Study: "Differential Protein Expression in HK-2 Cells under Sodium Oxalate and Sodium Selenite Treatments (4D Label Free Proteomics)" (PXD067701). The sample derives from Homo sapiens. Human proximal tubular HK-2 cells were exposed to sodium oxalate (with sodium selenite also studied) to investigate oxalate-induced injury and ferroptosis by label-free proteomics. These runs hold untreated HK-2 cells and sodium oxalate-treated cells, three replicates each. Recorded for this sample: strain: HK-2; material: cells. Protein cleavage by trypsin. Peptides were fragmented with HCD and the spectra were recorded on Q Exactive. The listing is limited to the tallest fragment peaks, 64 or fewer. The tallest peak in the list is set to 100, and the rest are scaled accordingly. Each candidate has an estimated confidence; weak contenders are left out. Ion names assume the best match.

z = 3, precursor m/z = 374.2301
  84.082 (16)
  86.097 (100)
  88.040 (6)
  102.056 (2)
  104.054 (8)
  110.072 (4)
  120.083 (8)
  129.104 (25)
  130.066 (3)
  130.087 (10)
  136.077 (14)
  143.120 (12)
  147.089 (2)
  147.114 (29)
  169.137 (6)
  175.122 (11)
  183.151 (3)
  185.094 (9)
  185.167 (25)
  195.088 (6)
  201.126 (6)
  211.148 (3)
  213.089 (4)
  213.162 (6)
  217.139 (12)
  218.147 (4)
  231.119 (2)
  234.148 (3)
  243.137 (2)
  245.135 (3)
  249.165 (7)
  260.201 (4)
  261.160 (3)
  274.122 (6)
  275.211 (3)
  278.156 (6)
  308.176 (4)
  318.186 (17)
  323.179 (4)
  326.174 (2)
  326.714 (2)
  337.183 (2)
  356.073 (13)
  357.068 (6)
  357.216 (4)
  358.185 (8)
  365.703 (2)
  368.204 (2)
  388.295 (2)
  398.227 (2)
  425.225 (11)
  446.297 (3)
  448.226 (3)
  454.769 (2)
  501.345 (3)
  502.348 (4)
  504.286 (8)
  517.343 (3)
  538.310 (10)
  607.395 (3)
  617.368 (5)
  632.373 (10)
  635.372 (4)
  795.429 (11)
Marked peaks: 147.114 -> y1 +K | 275.211 -> y2 +K | 388.295 -> y3 +I | 517.343 -> y4 +E | 632.373 -> y5 +D | 795.429 -> y6 +Y | 398.227 -> y6 2+ | 454.769 -> y7 2+ +L | 504.286 -> y8 2+ +V | 213.162 -> b2 +LV | 129.104 -> y1-H2O | 130.087 -> y1-NH3 | 308.176 -> y5-NH3 2+ | 185.167 -> a2 | 243.137 -> int(EI) | 84.082 -> imm(K-NH3) | 86.097 -> imm(L/I) | 88.040 -> imm(D) | 102.056 -> imm(E) | 136.077 -> imm(Y)
Peptide: LVLYDEIKK
Est. probability: 50%
Not ruled out: LVLYDELKK - 50%
I/L variants: identical fragment masses.
Measured neutral mass: 1119.668 Da